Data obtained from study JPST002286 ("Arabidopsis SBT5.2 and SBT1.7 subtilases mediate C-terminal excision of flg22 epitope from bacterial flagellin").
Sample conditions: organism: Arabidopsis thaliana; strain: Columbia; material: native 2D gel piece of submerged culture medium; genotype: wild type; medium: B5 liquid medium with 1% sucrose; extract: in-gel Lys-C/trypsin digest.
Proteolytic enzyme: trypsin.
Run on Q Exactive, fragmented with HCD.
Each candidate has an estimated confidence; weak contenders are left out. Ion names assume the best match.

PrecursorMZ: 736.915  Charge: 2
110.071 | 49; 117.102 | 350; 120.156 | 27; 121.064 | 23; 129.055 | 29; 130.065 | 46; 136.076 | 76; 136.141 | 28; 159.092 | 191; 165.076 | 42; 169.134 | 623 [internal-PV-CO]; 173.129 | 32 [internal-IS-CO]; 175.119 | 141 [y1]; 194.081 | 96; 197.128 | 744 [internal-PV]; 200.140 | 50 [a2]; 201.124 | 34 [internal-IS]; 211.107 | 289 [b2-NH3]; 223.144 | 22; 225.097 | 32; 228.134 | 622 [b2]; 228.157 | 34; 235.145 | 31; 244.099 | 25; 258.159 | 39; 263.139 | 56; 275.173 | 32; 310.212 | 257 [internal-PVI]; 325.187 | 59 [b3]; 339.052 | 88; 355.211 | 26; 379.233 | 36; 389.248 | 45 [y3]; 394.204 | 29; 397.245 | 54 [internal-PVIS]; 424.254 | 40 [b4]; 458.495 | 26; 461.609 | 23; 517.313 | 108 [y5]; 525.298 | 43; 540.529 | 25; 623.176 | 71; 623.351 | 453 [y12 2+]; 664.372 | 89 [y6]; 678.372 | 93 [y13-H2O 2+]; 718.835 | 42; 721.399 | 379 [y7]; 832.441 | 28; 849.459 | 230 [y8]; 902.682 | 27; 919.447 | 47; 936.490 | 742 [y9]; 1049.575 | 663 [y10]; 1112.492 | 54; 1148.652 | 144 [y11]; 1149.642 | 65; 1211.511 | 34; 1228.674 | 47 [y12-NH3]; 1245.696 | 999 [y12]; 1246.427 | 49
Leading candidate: VQPVISQGFGATIR (prob. 99%)
PTMs: none; Chemical formula: C66H109N19O19; Intensity explained: 78%; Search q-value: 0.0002; Order taken from the database: V1-Q2, G10-A11, T12-I13